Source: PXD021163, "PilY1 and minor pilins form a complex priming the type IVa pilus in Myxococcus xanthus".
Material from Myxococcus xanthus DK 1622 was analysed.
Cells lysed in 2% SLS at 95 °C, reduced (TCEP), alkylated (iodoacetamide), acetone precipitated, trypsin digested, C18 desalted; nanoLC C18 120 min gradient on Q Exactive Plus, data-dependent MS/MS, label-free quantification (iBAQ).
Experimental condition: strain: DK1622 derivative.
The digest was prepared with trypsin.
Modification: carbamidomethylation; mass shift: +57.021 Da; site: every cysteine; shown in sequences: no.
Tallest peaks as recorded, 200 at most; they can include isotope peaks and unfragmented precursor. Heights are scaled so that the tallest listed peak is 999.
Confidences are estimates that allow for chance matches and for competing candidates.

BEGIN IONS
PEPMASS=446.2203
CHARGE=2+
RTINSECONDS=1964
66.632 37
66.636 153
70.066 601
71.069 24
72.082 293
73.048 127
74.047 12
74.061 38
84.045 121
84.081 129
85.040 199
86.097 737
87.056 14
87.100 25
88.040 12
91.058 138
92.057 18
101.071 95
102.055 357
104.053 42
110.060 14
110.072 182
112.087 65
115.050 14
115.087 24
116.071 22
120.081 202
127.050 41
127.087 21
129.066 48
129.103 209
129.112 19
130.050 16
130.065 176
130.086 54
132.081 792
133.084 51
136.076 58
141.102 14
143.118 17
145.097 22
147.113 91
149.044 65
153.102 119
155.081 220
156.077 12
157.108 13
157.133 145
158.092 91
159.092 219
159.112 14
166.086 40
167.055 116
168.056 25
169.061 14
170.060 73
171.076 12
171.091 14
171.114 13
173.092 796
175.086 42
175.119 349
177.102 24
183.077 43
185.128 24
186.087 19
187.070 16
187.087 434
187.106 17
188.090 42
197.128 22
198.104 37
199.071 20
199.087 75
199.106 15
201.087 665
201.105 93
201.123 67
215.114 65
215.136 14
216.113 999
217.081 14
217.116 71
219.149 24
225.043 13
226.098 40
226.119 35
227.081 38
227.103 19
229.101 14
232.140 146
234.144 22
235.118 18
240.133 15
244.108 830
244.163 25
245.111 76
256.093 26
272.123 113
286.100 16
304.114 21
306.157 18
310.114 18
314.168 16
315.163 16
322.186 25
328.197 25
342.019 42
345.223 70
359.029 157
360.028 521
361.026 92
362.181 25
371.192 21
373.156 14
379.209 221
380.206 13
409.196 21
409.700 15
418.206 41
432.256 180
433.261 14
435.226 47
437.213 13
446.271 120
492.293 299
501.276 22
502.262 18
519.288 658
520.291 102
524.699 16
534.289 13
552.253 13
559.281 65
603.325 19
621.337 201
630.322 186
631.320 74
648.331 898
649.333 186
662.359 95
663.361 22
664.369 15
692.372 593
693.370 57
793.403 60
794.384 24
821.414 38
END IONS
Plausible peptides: {"GWESSLGR": "firm"}
Modified residues: none
Chemical formula: C38H58N12O13
Calculated mass: 890.4246 Da
Error: +1.6 ppm
Protein match: Uncharacterized protein (MXAN_7516, Q1CXJ3)
Taxon: Myxococcus xanthus
Fragment assignments: 84.05: imm. E-H2O; 86.10: imm. L/I; 87.10: imm. L/I isotope; 102.06: imm. E; 112.09: imm. R-NH3; 129.11: imm. R; 157.11: y1-H2O; 158.09: y1-NH3; 159.09: imm. W; 175.12: y1; 215.11: y2-NH3; 216.11: a2; 217.12: a2 isotope; 226.10: b2-H2O; 232.14: y2; 244.11: b2; 245.11: b2 isotope; 304.11: ESS internal; 328.20: y3-NH3; 345.22: y3; 409.20: y7-NH3^2; 409.70: y7-NH3^2 isotope; 432.26: y4; 433.26: y4 isotope; 437.21: parent-H2O^2; 501.28: y5-H2O; 502.26: y5-NH3; 519.29: y5; 520.29: y5 isotope; 630.32: y6-H2O; 631.32: y6-H2O isotope; 648.33: y6; 649.33: y6 isotope